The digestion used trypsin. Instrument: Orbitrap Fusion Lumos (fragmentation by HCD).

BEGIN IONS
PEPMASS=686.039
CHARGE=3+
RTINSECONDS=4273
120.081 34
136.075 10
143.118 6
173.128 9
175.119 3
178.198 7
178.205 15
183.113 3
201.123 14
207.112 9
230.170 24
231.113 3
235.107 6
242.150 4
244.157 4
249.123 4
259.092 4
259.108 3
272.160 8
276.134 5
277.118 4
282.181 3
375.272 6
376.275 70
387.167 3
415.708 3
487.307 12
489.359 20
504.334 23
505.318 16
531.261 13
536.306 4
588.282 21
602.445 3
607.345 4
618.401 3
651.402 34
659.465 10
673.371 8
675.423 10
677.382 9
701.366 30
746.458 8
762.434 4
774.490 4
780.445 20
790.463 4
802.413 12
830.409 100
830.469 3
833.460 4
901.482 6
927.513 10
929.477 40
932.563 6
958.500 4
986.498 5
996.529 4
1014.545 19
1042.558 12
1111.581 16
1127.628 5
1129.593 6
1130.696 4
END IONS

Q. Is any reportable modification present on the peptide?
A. Yes, the following: a TMT 6/10/11-plex tag on the N-terminus and a TMT 6/10/11-plex tag on K14.

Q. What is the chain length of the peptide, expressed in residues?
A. 14 residues.

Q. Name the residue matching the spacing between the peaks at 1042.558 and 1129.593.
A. With a residue mass of 87.032, serine (S) matches the gap of 87.035.

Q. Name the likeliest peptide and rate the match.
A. [TMT6plex]-GEDGLEVLSFEFQK[TMT6plex]
Conf.: secure

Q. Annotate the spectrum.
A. 120.08 imm. F | 173.13 int. LS-CO | 183.11 int. LS-H2O | 201.12 int. LS | 207.11 int. SF-CO | 230.17 whole tag | 235.11 int. SF | 244.16 y2-NH3^2 | 249.12 int. FE-CO | 259.11 int. FE-H2O | 276.13 int. FQ | 277.12 int. FE | 376.28 y1 | 487.31 y2-NH3 | 504.33 y2 | 531.26 b3 | 588.28 b4 | 651.40 y3 | 673.37 a5 | 701.37 b5 | 762.43 y4-H2O | 780.45 y4 | 802.41 a6 | 830.41 b6 | 901.48 a7 | 927.51 y5 | 929.48 b7 | 996.53 y6-H2O | 1014.55 y6 | 1042.56 b8 | 1111.58 b9-H2O | 1127.63 y7 | 1129.59 b9